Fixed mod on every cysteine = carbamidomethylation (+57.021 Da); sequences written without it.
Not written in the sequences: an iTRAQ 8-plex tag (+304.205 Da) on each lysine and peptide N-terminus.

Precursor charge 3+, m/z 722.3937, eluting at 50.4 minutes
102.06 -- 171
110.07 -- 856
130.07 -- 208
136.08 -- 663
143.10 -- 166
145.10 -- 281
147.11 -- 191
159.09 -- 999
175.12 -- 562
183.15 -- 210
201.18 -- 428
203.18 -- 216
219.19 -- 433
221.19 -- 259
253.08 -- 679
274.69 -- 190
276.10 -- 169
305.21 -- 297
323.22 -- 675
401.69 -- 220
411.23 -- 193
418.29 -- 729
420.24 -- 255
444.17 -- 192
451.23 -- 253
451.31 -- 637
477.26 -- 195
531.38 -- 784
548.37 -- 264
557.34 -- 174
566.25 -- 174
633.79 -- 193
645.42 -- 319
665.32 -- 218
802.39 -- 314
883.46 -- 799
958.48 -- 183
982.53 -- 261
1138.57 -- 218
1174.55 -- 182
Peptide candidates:
1) LLPLSYSEGVHVDFER (high, 99%)
Modified residues: only the fixed ones; Elemental formula: C92[13C]7H153N24[15N]O29; Calculated mass: 2164.1471 Da; Error: +5.6 ppm; Explained intensity: 39%; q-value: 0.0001; From protein: DUF885 domain-containing protein (C7M84_004121, A0A3R7MBE1); Location: 116-131; Organism: Penaeus vannamei; Specificity: one end was not made by the enzyme
Peak identities:
102.06 -- 171 = immonium E
110.07 -- 856 = immonium H
130.07 -- 208 = n/a
136.08 -- 663 = immonium Y
143.10 -- 166 = n/a
145.10 -- 281 = n/a
147.11 -- 191 = n/a
159.09 -- 999 = n/a
175.12 -- 562 = y1
183.15 -- 210 = n/a
201.18 -- 428 = n/a
203.18 -- 216 = n/a
219.19 -- 433 = n/a
221.19 -- 259 = n/a
253.08 -- 679 = n/a
274.69 -- 190 = n/a
276.10 -- 169 = n/a
305.21 -- 297 = cleaved tag
323.22 -- 675 = n/a
401.69 -- 220 = y6++
411.23 -- 193 = n/a
418.29 -- 729 = b1
420.24 -- 255 = n/a
444.17 -- 192 = n/a
451.23 -- 253 = y3
451.31 -- 637 = n/a
477.26 -- 195 = n/a
531.38 -- 784 = b2
548.37 -- 264 = n/a
557.34 -- 174 = n/a
566.25 -- 174 = y4
633.79 -- 193 = n/a
645.42 -- 319 = n/a
665.32 -- 218 = y5
802.39 -- 314 = y6
883.46 -- 799 = n/a
958.48 -- 183 = y8
982.53 -- 261 = n/a
1138.57 -- 218 = n/a
1174.55 -- 182 = y10

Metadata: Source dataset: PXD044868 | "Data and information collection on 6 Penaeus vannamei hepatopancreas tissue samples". In terms of species, the sample is from Penaeus vannamei. Experimental condition: material: hepatopancreas; treatment: white spot syndrome virus infection; time: 12 h post infection. The protein sample was treated with trypsin for digestion. Spectra from Q Exactive HF.